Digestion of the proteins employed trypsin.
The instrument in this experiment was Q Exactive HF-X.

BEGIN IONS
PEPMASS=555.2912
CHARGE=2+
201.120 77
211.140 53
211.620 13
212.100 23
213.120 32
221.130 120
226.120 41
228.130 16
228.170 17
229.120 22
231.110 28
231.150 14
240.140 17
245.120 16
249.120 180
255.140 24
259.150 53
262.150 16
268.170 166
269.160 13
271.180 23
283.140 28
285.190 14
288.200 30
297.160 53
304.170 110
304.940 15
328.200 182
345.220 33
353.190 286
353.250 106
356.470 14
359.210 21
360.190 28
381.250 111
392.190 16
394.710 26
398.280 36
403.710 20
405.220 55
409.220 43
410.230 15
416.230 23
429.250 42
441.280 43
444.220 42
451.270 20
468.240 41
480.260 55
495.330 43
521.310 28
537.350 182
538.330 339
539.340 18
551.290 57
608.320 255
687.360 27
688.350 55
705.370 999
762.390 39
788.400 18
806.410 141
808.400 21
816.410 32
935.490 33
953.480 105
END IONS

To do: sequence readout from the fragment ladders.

The precursor at m/z 555.2912, charge 2+, has a neutral mass of 1108.568 Da.

y series, C-terminal end first, starting from the mass of water plus a proton (19.018):
y2 262.150: +243.132 = a gap that may be D + K, or R + S (this step gives no order)
y3 409.220: +147.070 = F
y4 480.260: +71.040 = A
y5 551.290: +71.030 = A
y6 608.320: +57.030 = G
y7 705.370: +97.050 = P
y8 806.410: +101.040 = T
y9 953.480: +147.070 = F
Spacing between the final y ion and MH+: 156.10 = a gap that may be R, or G + V (this step gives no order)

b series, reading in from the N-terminus, initial value a proton (1.007):
b ion 304.170: +303.163 = a gap that may be F + R (this step gives no order)
b ion 405.220: +101.050 = T

Together the steps give {156.10}FTPGAAF{243.132}, with each open stretch written as its mass.

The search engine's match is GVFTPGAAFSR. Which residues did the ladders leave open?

156.10: GV, 156.090 by calculation
243.132: SR, 243.133 by calculation
Total: 1108.567 Da calculated, 1108.568 Da from the precursor.

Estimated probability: 0.99
Identified fragments:
226.120 internal PGA
245.120 y2-NH3
262.150 y2
304.170 b3
353.190 y7(2+)
392.190 y3-NH3
394.710 y8-H2O(2+)
403.710 y8(2+)
405.220 b4
409.220 y3
468.240 y9-H2O(2+)
480.260 y4
551.290 y5
608.320 y6
687.360 y7-H2O
688.350 y7-NH3
705.370 y7
788.400 y8-H2O
806.410 y8
935.490 y9-H2O
953.480 y9